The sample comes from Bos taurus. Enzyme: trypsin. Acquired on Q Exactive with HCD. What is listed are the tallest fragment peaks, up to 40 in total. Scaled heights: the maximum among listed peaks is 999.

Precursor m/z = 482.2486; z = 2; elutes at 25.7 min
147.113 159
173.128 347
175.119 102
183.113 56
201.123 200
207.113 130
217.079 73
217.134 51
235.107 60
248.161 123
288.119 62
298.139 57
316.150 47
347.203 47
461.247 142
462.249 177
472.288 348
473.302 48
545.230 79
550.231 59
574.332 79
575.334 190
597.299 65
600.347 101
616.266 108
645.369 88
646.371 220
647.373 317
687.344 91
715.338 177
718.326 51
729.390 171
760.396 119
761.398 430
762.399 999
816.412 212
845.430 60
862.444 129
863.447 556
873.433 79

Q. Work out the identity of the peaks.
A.
- y1, 175.119
- a2, 207.113
- b2, 235.107
- y4, 472.288
- y5, 600.347
- y6, 729.390
- y7, 816.412

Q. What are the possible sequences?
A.
1. FSEQPVTR [0.99]
Further peaks fit a co-eluting peptide: VTDALNATR [z=2] - b2 201.123, b3 316.150, y3 347.203, y4 461.247, y5 574.332, y6 645.369, y7 760.396